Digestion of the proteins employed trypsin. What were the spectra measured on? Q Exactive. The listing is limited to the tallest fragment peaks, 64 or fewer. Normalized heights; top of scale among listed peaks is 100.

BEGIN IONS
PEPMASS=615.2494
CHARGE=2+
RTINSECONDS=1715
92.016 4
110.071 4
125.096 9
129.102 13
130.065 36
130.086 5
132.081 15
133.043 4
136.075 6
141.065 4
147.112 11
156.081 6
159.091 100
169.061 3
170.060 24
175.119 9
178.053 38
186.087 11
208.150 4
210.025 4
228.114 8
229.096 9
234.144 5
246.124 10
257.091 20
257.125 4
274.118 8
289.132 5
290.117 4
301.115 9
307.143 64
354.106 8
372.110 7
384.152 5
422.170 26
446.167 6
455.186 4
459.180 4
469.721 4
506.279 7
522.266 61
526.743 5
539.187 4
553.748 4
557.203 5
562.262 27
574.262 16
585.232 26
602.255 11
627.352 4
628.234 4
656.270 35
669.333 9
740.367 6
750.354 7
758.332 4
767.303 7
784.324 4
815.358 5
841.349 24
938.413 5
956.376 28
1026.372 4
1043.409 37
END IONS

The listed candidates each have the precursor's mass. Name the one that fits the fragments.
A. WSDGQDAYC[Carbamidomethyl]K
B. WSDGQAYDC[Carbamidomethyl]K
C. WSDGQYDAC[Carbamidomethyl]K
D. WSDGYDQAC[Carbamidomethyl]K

Selected: B, WSDGQAYDC[Carbamidomethyl]K. b and y ion matches: 9 for A, 11 for B, 9 for C and 8 for D.

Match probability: 99%
Ions assigned: 147.112 (y1), 307.143 (y2), 422.170 (y3), 585.232 (y4), 656.270 (y5), 784.324 (y6), 841.349 (y7), 956.376 (y8), 1043.409 (y9), 274.118 (b2), 446.167 (b4), 129.102 (y1-H2O), 130.086 (y1-NH3), 289.132 (y2-H2O), 290.117 (y2-NH3), 767.303 (y6-NH3), 384.152 (y6-NH3++), 1026.372 (y9-NH3), 557.203 (b5-NH3), 628.234 (b6-NH3), 246.124 (a2), 186.087 (internal GQ), 257.125 (internal GQA), 301.115 (internal DGQ), 133.043 (C(cam) immonium), 136.075 (Y immonium), 159.091 (W immonium)